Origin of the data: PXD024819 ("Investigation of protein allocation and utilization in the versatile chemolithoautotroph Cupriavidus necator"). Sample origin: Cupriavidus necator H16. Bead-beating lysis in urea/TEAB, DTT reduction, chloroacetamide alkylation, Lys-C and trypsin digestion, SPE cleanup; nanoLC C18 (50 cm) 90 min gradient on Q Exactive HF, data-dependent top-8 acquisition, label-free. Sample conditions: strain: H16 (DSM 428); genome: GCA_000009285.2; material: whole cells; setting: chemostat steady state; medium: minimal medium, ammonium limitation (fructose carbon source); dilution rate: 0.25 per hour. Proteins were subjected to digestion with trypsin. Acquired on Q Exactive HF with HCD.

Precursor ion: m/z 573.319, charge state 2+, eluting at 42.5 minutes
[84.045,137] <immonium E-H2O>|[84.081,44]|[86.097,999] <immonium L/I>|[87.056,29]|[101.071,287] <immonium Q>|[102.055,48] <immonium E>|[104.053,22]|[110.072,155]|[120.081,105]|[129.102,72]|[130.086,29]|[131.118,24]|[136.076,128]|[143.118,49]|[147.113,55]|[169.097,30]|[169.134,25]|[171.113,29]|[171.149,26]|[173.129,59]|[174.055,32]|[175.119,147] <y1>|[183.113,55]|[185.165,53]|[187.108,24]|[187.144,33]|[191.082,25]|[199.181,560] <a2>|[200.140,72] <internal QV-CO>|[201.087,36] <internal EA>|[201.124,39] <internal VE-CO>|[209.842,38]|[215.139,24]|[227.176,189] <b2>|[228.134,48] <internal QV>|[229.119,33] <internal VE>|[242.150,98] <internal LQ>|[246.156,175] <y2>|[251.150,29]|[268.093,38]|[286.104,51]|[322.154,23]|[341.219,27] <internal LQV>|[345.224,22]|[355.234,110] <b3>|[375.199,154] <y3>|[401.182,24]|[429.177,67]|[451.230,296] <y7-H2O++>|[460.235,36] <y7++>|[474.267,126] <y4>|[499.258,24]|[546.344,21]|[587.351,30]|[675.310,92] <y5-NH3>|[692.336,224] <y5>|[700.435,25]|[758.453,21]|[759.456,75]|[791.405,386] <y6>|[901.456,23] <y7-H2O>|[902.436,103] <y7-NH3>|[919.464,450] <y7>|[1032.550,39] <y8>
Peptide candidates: {"LLQVW[Dioxidation]VEAR": "90%"}
Modifications: dioxidation on W5
Formula: C52H84N14O15
Theoretical neutral mass: 1144.6241 Da
Protein: Aminopeptidase N (pepN, Q0KCX9)
Protein positions: 213-221
Organism: Cupriavidus necator
Stretches of unproven order: none